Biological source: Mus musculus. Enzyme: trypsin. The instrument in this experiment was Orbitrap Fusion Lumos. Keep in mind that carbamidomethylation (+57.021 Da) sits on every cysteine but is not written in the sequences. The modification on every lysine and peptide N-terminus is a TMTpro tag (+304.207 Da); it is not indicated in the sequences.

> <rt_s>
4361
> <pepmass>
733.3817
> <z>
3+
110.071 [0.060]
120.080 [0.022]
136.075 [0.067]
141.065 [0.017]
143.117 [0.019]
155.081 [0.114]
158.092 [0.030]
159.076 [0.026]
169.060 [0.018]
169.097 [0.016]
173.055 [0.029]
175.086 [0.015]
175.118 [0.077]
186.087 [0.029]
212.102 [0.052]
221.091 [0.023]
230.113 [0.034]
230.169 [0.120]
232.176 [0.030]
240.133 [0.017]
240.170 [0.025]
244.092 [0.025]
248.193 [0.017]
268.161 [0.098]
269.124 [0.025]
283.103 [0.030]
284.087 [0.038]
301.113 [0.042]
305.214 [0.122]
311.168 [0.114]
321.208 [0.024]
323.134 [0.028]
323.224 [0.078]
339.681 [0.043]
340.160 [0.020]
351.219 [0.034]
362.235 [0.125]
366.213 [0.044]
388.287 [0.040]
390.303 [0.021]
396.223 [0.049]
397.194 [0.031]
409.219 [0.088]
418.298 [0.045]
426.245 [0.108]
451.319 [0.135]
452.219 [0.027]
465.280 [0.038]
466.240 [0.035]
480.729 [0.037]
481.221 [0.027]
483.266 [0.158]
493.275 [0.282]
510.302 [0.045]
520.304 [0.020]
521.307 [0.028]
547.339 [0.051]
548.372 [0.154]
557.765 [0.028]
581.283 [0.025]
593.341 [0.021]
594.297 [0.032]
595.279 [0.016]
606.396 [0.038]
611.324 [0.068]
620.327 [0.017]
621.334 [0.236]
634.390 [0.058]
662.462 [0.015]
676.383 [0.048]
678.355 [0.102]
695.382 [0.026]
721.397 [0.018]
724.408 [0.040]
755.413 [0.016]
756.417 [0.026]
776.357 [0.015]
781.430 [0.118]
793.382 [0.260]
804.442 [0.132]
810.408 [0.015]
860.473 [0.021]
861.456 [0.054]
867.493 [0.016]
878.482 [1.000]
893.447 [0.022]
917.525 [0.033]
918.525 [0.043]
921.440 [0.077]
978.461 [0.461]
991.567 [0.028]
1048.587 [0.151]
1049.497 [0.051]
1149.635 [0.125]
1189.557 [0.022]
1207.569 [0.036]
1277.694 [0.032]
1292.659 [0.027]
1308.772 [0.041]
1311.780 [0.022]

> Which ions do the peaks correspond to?
internal TG-H2O = 141.065, internal PG = 155.081, y1-NH3 = 158.092, internal TG = 159.076, internal GD = 173.055, y1 = 175.118, internal QG = 186.087, internal GAT-H2O = 212.102, internal GAT = 230.113, internal DQ = 244.092, internal QGD = 301.113, whole tag = 305.214, b1 = 362.235, internal PGIQ = 396.223, y4-NH3 = 409.219, y4 = 426.245, a2 = 465.280, y5-NH3 = 466.240, y5 = 483.266, b2 = 493.275, a3 = 593.341, y6-NH3 = 594.297, y6 = 611.324, b3 = 621.334, b4 = 678.355, y7 = 724.408, b5-NH3 = 776.357, y8 = 781.430, b5 = 793.382, y9-NH3 = 861.456, y9 = 878.482, a6 = 893.447, b6 = 921.440, b7 = 978.461, y10 = 991.567, y11 = 1048.587, b8 = 1049.497, y12 = 1149.635, b10-H2O = 1189.557, b10 = 1207.569, y14 = 1277.694

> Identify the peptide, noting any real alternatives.
GMQGDQGATGLPGIQGPPGR (99%)